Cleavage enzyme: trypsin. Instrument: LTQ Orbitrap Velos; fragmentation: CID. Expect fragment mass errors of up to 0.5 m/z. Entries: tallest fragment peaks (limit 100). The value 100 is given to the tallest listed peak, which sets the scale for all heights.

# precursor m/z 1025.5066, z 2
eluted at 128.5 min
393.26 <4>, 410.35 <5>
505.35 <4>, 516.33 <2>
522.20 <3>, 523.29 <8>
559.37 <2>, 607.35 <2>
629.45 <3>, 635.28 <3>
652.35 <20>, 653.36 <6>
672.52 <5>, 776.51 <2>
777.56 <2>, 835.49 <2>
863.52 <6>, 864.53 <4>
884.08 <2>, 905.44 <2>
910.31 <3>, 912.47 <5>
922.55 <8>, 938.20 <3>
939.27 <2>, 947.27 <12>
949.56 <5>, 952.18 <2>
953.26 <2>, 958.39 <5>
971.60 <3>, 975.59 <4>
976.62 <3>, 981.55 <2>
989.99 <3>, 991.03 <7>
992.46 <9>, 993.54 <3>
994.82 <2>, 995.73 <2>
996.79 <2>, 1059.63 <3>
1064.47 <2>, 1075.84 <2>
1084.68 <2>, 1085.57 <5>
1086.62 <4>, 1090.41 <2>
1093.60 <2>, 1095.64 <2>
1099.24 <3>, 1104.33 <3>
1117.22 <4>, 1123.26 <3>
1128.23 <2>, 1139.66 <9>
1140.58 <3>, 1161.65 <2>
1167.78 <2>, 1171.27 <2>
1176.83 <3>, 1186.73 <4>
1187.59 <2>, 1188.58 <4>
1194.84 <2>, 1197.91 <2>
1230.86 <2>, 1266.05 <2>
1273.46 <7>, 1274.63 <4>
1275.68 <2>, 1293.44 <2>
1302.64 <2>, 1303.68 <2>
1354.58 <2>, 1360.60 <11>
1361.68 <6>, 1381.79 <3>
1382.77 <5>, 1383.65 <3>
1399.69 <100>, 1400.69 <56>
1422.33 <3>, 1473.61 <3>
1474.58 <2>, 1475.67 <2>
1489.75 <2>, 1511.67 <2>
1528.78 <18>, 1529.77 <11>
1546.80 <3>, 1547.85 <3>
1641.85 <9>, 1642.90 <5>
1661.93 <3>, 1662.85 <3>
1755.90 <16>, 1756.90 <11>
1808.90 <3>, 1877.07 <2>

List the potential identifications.
1) QLFDGESSTYSYLLADLK, 99%

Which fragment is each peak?
559.37 -> y5; 835.49 -> y7; 905.44 -> y8-NH3; 922.55 -> y8; 947.27 -> b9-H2O; 1085.57 -> y9; 1086.62 -> y9 13C; 1186.73 -> y10; 1360.60 -> y12 or b12-H2O; 1473.61 -> b13-H2O; 1489.75 -> y13; 1528.78 -> y14-H2O; 1529.77 -> y14-H2O 13C; 1546.80 -> y14; 1547.85 -> y14 13C; 1808.90 -> y16

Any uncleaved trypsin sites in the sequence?
None.

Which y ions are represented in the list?
y5, y7, y8, y9, y10, y13, y14 and y16.